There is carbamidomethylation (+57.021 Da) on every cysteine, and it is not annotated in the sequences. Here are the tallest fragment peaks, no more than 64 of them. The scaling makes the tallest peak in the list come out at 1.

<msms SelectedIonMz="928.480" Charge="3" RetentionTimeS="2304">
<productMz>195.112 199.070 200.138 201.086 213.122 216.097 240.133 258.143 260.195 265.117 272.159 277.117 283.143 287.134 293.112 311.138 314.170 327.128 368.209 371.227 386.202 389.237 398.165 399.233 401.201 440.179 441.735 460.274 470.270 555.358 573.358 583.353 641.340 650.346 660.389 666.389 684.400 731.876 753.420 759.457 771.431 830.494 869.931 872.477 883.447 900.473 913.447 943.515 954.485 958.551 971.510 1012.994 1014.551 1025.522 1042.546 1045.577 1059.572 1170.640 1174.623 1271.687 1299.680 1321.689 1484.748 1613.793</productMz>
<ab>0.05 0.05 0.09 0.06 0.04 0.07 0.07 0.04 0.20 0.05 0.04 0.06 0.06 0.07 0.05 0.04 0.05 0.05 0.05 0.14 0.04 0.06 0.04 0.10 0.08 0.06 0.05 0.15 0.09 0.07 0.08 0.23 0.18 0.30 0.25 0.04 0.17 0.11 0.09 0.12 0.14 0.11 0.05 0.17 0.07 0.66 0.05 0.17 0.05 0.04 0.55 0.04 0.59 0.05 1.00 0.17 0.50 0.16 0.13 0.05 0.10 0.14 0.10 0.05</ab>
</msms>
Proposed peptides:
1. RIEAITSEAAKEYFESQAVSLAEIK 0.99
Modifications: none; Elemental formula: C123H199N31O42; Theoretical neutral mass: 2782.4389 Da; Bonds covered: 21 of 24; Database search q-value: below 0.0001; From protein: Alanine--tRNA ligase (alaS, A5FIP9); Measured neutral mass: 2782.418 Da; Order taken from the database: R1-E3, I24-K25
What each peak is:
1042.55 b10
900.47 b8
1014.55 a10
971.51 b9
650.35 b12^2
660.39 y6
583.35 b5
260.20 y2
641.34 b12-H2O^2
684.40 b6
1045.58 y10
943.52 a9
872.48 a8
1170.64 b11
460.27 y4
371.23 y3-H2O
771.43 b7
1321.69 y12
1174.62 y11
759.46 y7
830.49 y8
731.88 b13^2
1299.68 b12
399.23 b3
1484.75 y13
753.42 b7-H2O
200.14 int. AK
470.27 b4
573.36 y5
401.20 int. SLAE
883.45 b8-NH3
287.13 int. SQA
555.36 a5
216.10 int. SQ
240.13 int. KE-H2O
201.09 int. EA
440.18 int. EYF
389.24 y3
283.14 int. YF-CO
277.12 int. FE
314.17 int. IEA
441.74 b8-H2O^2
293.11 int. EY
1025.52 b10-NH3
1613.79 y14
869.93 b15^2
954.49 b9-NH3
913.45 b16^2
265.12 int. EY-CO
1271.69 a12
272.16 int. SLA
311.14 int. YF
1012.99 b18^2
258.14 int. KE
666.39 b6-H2O
386.20 int. SQAV
958.55 y9

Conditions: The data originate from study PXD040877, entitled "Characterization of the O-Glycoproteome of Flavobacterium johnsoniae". Sample origin: Flavobacterium johnsoniae UW101. Recorded for this sample: strain: UW101; material: soluble fraction; extract: SDS-PAGE gel bands, trypsin digest. The digestion used trypsin. Instrument = Orbitrap Fusion Lumos.